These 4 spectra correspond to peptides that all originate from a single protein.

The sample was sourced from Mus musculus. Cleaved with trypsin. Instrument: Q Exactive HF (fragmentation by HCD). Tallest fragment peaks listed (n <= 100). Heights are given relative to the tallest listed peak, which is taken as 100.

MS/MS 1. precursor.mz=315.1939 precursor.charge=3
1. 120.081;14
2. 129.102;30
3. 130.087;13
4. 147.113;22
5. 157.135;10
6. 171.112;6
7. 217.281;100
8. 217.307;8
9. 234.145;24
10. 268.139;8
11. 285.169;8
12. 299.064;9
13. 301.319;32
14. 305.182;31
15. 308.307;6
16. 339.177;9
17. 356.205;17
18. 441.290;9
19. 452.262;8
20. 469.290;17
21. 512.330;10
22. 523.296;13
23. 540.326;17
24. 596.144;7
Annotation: y1 (147.113); y2 (234.145); y3 (305.182); b2 (285.169); b3 (356.205); b4 (469.290); b5 (540.326); y1-H2O (129.102); y1-NH3 (130.087); b2-NH3 (268.139); b3-NH3 (339.177); b4-NH3 (452.262); b5-NH3 (523.296); a5 (512.330); int AV (171.112)
ID: QRALAVASK, 99%

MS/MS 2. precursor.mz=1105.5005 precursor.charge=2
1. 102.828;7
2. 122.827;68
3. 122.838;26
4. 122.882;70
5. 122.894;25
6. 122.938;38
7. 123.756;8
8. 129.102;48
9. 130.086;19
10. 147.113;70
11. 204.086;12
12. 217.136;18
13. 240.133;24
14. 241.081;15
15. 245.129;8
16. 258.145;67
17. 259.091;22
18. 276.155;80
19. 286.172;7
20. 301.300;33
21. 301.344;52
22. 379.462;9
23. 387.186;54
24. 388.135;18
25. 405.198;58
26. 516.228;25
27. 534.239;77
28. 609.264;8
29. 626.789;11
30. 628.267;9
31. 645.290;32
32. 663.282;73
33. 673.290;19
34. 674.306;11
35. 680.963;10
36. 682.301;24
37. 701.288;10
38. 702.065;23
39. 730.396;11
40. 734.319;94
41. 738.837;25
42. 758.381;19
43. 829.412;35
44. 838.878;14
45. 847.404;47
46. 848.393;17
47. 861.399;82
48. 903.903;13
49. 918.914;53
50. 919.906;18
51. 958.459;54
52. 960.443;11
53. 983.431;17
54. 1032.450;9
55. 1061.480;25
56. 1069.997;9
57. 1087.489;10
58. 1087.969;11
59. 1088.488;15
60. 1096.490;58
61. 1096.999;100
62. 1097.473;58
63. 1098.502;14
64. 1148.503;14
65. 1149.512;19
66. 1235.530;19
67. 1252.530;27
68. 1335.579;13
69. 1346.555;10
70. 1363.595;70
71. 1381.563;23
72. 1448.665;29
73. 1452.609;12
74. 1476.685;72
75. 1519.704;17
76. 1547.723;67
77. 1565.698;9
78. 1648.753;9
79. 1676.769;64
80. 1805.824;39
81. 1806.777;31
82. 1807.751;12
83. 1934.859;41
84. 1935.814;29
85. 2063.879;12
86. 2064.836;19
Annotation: y1 (147.113); y2 (276.155); y3 (405.198); y4 (534.239); y5 (663.282); y6 (734.319); y7 (847.404); y10 (1149.512); y11 (1252.530); y12 (1381.563); y13 (1452.609); y14 (1565.698); y15++ (861.399); y16++ (918.914); y17++ (983.431); b2 (245.129); b5 (645.290); b6 (758.381); b7 (829.412); b8 (958.459); b9 (1061.480); b10 (1148.503); b11 (1235.530); b12 (1363.595); b12++ (682.301); b13 (1476.685); b13++ (738.837); b14 (1547.723); b15 (1676.769); b15++ (838.878); b16 (1805.824); b17 (1934.859); b18 (2063.879); b18++ (1032.450); y1-H2O (129.102); y1-NH3 (130.086); y2-H2O (258.145); y3-H2O (387.186); y4-H2O (516.228); b5-NH3 (628.267); b11-H2O++ (609.264); b12-NH3 (1346.555); b12-H2O++ (673.290); a2 (217.136); a15 (1648.753); precursor-H2O++ (1096.490); precursor-NH3++ (1096.999); int EE-H2O (241.081); int EE (259.091); int EEE (388.135)
ID: LMEDRIAECSSQLAEEEEK, 99%

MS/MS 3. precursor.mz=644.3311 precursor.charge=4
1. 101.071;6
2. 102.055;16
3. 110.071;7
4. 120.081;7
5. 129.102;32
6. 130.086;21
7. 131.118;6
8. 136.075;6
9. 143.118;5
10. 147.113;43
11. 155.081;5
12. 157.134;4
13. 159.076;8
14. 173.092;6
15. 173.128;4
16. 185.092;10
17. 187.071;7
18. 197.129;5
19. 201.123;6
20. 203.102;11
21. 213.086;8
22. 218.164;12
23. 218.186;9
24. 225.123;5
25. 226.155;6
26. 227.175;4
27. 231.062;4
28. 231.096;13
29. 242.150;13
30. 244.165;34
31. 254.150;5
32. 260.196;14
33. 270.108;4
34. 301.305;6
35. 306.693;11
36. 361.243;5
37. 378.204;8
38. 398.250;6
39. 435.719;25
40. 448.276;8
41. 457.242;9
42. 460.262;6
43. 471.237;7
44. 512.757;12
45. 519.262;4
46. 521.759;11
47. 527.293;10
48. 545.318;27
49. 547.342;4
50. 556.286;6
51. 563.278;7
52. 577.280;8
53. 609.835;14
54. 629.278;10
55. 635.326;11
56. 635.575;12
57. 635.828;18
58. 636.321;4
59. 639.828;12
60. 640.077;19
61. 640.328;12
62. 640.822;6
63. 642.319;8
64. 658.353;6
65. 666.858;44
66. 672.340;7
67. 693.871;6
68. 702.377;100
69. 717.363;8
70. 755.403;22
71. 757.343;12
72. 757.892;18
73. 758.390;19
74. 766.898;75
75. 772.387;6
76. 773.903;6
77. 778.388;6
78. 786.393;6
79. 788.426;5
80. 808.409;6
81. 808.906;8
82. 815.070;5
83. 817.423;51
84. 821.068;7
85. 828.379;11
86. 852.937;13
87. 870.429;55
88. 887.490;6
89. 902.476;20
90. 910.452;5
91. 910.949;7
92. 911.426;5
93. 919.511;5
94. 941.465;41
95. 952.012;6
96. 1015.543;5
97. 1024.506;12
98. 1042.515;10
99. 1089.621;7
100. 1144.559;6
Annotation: y1 (147.113); y2 (260.196); y3 (361.243); y4 (448.276); y5 (547.342); y8 (919.511); y8++ (460.262); y10 (1089.621); y10++ (545.318); y11++ (609.835); y12++ (666.858); y13++ (702.377); y14++ (766.898); y15++ (817.423); y16++ (852.937); y17++ (910.452); y19++ (1024.506); y21+++ (778.388); y22+++ (821.068); b2 (242.150); b3 (398.250); b4 (527.293); b6 (755.403); b6++ (378.204); b7 (870.429); b7++ (435.719); b8 (941.465); b8++ (471.237); b9 (1042.515); b9++ (521.759); y1-H2O (129.102); y1-NH3 (130.086); y13-NH3++ (693.871); y14-H2O++ (757.892); y14-NH3++ (758.390); y15-H2O++ (808.409); y15-NH3++ (808.906); b2-NH3 (225.123); b9-H2O++ (512.757); b10-H2O++ (577.280); precursor-H2O++++ (639.828); precursor-NH3++++ (640.077); int AT-H2O (155.081); int DA-CO (159.076); int AT (173.092); int LS-CO (173.128); int DA (187.071); int LS (201.123); int TE-CO (203.102); int TE-H2O (213.086); int DD (231.062); int TE (231.096); imm(Q) (101.071); imm(E) (102.055); precursor-NH3++++ isotope (640.328); y17++ isotope (910.949)
ID: LQRELDDATEANEGLSREVSTLK, 99%

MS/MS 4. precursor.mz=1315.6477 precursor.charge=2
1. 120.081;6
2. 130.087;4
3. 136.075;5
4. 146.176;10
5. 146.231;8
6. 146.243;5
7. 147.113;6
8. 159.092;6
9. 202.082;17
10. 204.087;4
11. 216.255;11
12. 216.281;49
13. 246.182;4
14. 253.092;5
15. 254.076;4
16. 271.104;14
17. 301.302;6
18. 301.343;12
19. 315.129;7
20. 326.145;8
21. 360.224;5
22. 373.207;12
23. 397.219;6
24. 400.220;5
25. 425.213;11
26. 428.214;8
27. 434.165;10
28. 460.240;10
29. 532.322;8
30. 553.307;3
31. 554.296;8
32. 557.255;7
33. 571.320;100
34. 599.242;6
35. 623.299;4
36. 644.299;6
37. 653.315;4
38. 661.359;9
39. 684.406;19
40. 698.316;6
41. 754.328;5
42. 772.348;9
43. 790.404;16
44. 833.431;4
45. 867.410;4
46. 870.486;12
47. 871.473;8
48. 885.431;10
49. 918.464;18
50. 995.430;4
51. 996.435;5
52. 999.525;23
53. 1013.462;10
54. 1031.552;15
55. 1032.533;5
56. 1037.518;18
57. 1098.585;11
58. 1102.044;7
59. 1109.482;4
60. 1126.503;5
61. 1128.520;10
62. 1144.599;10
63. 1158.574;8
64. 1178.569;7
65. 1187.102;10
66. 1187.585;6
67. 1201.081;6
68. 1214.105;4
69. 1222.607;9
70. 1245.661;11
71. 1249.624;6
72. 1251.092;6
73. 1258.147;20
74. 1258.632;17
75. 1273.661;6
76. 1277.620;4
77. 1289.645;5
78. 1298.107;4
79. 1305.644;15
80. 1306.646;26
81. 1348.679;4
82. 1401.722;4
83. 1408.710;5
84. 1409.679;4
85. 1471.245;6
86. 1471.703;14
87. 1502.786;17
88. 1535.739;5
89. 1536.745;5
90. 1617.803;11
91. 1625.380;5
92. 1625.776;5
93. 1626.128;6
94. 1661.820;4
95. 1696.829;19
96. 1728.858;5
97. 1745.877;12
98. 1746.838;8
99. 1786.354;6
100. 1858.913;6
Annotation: y1 (147.113); y4 (532.322); y5 (661.359); y6 (790.404); y7 (918.464); y8 (1031.552); y10 (1273.661); y11 (1401.722); y12 (1502.786); y13 (1617.803); y14 (1745.877); y17++ (1037.518); y18++ (1102.044); y19++ (1158.574); y20++ (1187.102); y21++ (1222.607); y22++ (1258.147); b4 (315.129); b5 (428.214); b6 (557.255); b7 (644.299); b8 (772.348); b9 (885.431); b11 (1128.520); b21++ (1178.569); y1-NH3 (130.087); y14-NH3 (1728.858); y21-NH3++ (1214.105); y22-NH3++ (1249.624); b8-H2O (754.328); b9-H2O (867.410); a5 (400.220); precursor-H2O++ (1306.646)
ID: DAAGLESQLQDTQELLQEETRQK, 99%

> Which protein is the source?
Myosin-10 (Myh10, Q61879).